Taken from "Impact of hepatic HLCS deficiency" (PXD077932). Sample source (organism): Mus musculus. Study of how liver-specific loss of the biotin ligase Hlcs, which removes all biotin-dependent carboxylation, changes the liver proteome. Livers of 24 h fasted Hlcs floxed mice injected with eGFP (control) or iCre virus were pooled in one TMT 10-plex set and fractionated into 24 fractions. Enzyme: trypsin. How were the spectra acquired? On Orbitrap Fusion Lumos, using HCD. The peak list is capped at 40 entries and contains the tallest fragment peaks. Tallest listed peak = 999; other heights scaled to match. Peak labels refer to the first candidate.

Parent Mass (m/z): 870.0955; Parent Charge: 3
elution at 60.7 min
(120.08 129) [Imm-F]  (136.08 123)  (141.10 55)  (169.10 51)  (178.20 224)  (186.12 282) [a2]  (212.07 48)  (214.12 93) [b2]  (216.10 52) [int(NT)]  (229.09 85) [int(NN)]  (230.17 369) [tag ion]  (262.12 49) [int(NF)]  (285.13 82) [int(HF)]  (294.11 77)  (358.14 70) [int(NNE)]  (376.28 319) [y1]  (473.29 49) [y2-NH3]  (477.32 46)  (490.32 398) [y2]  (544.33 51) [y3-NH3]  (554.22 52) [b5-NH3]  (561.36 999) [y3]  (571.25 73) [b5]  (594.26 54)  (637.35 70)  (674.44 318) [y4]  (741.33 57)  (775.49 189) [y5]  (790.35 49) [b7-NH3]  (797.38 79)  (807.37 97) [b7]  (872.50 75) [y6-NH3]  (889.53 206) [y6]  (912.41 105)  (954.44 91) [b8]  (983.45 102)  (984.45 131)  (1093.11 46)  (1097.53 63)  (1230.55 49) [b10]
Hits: {"NVNNEVHFFENNNFNTIANK(tmt)": "99%"}
Molecular formula: C112[13C]4H171N32[15N]O36
Backbone bonds with an ion: 11 of 19
From protein: Eukaryotic translation initiation factor 2A (Eif2a, Q8BJW6)
Protein positions: 145-164
Taxon: Mus musculus
Residues the ladder does not order: N1-V2, N3-E5, V6-H7, F9-E10, N11-F14